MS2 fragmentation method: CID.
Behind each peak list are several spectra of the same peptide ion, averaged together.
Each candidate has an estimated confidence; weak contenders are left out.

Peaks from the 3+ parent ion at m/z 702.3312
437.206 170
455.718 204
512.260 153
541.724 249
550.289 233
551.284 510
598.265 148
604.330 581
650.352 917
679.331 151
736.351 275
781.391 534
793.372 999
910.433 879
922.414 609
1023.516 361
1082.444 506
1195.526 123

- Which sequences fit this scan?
  HSVNLVMELC[+57.0215]EGGELFDR
Probability: 0.99

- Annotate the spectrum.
  y3 437.206; b8^2 455.718; b9^2 512.260; y9^2 541.724; y4 550.289; b5 551.284; y10^2 598.265; b6 650.352; y5 679.331; y6 736.351; b7 781.391; y7 793.372; b8 910.433; y8 922.414; b9 1023.516; y9 1082.444; y10 1195.526

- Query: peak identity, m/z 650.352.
  m/z: 650.352 | Ion: b6 | Description: the first 6 residues (HSVNLV), charge 1+

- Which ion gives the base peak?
  m/z 793.372 corresponds to y7, i.e. the last 7 residues (GGELFDR), charge 1+.